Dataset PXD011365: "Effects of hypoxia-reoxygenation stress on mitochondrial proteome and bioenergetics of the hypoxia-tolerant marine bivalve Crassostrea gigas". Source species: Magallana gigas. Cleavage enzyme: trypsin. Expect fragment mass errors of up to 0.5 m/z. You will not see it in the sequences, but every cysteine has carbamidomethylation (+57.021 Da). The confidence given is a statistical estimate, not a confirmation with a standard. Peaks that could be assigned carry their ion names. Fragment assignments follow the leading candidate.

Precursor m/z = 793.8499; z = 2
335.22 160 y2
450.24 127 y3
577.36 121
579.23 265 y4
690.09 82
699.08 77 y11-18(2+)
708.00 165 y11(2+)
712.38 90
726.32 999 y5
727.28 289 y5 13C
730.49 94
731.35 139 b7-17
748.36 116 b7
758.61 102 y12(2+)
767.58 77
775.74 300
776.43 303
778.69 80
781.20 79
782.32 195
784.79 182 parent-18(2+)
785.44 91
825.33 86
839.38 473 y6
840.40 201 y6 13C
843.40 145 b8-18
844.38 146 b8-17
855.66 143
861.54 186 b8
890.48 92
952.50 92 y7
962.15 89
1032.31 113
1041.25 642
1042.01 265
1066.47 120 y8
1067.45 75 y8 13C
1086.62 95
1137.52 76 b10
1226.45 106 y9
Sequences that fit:
- ATSTCNLIFEDCR - 0.99
Mods: only the fixed ones
Precursor mass error: -0.8 ppm
Cleavages seen: 10 of 12